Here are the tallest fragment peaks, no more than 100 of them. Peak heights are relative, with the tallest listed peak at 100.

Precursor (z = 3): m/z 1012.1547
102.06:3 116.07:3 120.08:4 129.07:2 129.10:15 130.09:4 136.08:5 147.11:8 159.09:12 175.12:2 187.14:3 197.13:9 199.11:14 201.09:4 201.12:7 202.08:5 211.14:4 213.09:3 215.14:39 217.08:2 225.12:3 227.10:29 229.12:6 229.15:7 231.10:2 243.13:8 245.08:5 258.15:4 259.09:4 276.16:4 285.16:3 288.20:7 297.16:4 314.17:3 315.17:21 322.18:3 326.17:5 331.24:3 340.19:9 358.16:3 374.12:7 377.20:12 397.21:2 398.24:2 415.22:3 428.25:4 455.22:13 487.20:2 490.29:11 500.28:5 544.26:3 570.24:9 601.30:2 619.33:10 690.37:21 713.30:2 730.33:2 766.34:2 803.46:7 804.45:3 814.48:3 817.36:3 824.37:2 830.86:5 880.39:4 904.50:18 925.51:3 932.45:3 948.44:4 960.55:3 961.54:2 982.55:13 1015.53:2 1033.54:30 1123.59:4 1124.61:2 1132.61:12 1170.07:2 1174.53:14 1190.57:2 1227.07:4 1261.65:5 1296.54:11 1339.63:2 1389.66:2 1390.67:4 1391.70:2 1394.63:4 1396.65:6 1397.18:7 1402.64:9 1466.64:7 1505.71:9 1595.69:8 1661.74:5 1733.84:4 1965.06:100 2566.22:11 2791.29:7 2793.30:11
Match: no reliable match
Precursor neutral mass: 3033.442 Da

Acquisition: Taxon: Bacillus subtilis subsp. subtilis str. 168. Conditions of this sample: strain: 168. Peptides were produced with trypsin as the protease. Mass spectrometer: Q Exactive.